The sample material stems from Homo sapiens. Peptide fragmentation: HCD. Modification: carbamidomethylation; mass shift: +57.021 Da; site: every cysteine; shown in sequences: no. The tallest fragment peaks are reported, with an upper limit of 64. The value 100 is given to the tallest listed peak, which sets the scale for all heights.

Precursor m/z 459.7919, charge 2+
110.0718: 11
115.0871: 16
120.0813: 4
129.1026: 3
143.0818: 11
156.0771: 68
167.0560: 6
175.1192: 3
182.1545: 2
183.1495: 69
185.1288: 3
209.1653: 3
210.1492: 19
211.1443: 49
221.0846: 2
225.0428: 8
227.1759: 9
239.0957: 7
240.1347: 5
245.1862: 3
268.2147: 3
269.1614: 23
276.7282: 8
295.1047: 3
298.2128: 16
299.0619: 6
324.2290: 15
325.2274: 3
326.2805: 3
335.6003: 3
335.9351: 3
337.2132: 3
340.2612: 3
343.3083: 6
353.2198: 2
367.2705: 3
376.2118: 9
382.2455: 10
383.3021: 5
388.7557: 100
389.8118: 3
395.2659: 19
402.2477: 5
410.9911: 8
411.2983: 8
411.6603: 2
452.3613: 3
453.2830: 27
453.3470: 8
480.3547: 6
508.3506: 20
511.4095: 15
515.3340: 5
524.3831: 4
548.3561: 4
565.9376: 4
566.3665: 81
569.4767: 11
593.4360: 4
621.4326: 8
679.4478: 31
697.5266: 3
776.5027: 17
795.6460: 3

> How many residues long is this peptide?
Residue count: 9.

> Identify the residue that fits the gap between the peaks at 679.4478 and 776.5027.
The gap equals 97.0549 and corresponds to proline (P), which has a residue mass of 97.0528.

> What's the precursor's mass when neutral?
917.569 Da, i.e. (m/z − 1.00728) × 2.

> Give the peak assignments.
y1 +H (156.0771) | y2 +L (269.1614) | y3 +L (382.2455) | y4 +A (453.2830) | y5 +L (566.3665) | y6 +L (679.4478) | y7 +P (776.5027) | y7++ (388.7557) | b2 +AA (143.0818) | b3 +P (240.1347) | b4 +L (353.2198) | a2 (115.0871) | PL-CO internal (183.1495) | LA internal (185.1288) | PL internal (211.1443) | LL internal (227.1759) | LLA internal (298.2128) | PLL internal (324.2290) | APLL internal (395.2659) | LLAL internal (411.2983) | PLLAL internal (508.3506) | PLLALL internal (621.4326) | immonium H (110.0718)

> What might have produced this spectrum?
AAPLLALLH (confident, 99%)